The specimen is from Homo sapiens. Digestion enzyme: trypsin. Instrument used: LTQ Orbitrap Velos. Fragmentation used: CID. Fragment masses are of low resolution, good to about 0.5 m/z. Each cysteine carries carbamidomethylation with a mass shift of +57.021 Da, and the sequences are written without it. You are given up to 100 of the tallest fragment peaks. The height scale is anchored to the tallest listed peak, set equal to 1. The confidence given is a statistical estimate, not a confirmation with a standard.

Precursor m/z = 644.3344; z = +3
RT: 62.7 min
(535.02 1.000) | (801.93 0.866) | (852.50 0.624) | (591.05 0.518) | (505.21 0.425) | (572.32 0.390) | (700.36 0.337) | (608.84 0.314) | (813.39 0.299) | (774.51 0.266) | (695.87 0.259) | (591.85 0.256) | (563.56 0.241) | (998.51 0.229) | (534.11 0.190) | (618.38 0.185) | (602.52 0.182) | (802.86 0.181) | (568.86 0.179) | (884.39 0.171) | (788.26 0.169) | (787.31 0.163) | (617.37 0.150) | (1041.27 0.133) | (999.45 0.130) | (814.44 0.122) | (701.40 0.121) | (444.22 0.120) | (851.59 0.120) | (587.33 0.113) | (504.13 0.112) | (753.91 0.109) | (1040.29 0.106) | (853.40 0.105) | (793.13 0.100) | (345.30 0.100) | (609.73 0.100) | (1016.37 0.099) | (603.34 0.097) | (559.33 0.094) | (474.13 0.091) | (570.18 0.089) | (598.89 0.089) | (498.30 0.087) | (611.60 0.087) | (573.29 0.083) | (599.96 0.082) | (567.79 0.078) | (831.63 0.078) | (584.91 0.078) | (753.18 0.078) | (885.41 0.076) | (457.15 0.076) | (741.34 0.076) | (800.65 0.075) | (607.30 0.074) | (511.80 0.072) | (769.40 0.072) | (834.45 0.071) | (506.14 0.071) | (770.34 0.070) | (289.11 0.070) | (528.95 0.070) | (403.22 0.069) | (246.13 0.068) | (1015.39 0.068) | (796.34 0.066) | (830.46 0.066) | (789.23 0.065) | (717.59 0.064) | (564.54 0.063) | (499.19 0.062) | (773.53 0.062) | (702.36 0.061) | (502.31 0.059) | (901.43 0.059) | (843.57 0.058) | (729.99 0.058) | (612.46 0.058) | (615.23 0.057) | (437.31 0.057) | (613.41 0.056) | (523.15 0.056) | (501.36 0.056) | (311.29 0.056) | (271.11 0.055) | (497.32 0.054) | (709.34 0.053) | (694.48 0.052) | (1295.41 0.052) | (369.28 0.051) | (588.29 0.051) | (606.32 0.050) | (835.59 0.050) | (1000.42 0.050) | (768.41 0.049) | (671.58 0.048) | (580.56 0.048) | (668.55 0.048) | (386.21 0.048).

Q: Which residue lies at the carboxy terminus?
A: Arginine [R].

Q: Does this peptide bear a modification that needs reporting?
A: The answer is yes: a heavy SILAC label on K17 and a heavy SILAC label on R18.

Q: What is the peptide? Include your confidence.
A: QVTPDGESDEVGVIPSK[Label:13C(6)15N(2)]R[Label:13C(6)15N(4)]
P(correct): 0.99

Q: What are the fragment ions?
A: y4 at 505.21 | y5 at 618.38 | y6 at 717.59 | y7 at 774.51 | y10 2+ at 559.33 | y13 2+ at 695.87 | y15 2+ at 801.93 | y15 3+ at 535.02 | y16 2+ at 852.50 | y16 3+ at 568.86 | y6-NH3 at 700.36 | b7-H2O at 709.34 | b8-H2O at 796.34 | b12-H2O 2+ at 598.89 | b11-H2O 2+ or a6 at 570.18 | y4 M+1 at 506.14 | y6-NH3 M+1 at 701.40

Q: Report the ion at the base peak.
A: Ion: y15 3+. m/z: 535.02. Corresponds to the last 15 residues (PDGESDEVGVIPSKR), charge 3+.

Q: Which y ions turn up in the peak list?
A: y4, y5, y6, y7, y10, y13, y15 and y16.